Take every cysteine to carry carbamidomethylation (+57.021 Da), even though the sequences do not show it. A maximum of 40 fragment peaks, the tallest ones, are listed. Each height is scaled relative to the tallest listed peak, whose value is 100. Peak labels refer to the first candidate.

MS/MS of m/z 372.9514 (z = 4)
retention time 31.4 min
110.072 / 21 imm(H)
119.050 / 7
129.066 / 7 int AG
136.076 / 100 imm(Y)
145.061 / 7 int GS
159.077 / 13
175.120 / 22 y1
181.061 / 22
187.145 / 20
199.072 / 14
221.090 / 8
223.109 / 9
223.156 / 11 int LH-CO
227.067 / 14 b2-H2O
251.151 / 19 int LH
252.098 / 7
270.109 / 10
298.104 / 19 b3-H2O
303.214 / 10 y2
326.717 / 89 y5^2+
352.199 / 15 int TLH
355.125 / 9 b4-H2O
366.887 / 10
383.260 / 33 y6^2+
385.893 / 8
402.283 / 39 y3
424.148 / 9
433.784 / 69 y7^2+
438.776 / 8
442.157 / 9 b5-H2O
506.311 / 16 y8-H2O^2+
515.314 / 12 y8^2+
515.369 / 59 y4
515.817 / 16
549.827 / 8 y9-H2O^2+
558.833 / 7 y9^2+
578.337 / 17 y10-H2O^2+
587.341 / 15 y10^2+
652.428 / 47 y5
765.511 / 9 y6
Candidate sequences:
1) EDAGSYTLHIVKR	0.99
Modifications: none; Molecular formula: C65H105N19O21; Theoretical neutral mass: 1487.7732 Da; Precursor error: +2.2 ppm; Matched intensity: 81%; Bond coverage: 10 of 12; Species: Homo sapiens; Measured neutral mass: 1487.776 Da; Residues whose order the peaks leave open: E1-A3

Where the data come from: The sample material stems from Homo sapiens. The protease here was trypsin. The method of fragmentation was HCD.